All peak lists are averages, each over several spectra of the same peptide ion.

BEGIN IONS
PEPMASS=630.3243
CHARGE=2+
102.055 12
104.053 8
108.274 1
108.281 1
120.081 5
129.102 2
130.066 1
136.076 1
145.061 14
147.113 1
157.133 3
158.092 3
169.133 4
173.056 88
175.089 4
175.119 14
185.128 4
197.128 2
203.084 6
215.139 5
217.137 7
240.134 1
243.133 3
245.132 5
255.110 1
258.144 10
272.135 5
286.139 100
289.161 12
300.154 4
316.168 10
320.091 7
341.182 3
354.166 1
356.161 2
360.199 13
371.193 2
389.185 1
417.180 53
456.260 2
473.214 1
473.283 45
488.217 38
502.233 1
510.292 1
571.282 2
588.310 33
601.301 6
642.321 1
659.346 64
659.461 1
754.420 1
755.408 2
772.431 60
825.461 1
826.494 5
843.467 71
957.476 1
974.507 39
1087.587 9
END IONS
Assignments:
- 175.119: y1+ +R
- 289.161: y2+ +N
- 360.199: y3+ +A
- 473.283: y4+ +L
- 588.310: y5+ +D
- 659.346: y6+ +A
- 772.431: y7+ +L
- 843.467: y8+ +A
- 974.507: y9+ +M
- 1087.587: y10+ +I
- 173.056: b1+ +[Carbamyl]-E
- 286.139: b2+ +I
- 417.180: b3+ +M
- 488.217: b4+ +A
- 601.301: b5+ +L
- 158.092: y1-NH3+
- 272.135: y2-NH3+
- 456.260: y4-NH3+
- 571.282: y5-NH3+
- 642.321: y6-NH3+
- 754.420: y7-H2O+
- 755.408: y7-NH3+
- 825.461: y8-H2O+
- 957.476: y9-NH3+
- 145.061: a1+
- 258.144: a2+
- 389.185: a3+
- 157.133: int. AL-CO
- 175.089: int. MA-CO
- 185.128: int. AL
- 203.084: int. MA
- 217.137: int. IM-CO
- 245.132: int. IM
- 300.154: int. LAD
- 316.168: int. IMA
- 371.193: int. ALAD
- 102.055: immonium E
- 104.053: immonium M
Sequence: [Carbamyl]-EIMALADLANR
How sure: high, 99%
Mods: carbamylation on the N-terminus; Elemental formula: C52H90N16O18S; Calculated mass: 1258.6340 Da; Matched intensity: 94%; Backbone bonds with an ion: 10 of 10; Protein: Methionine--tRNA ligase (metG, P00959); Order not fixed by the main ion series: none

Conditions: Organism: Escherichia coli. Fragmentation was carried out by HCD.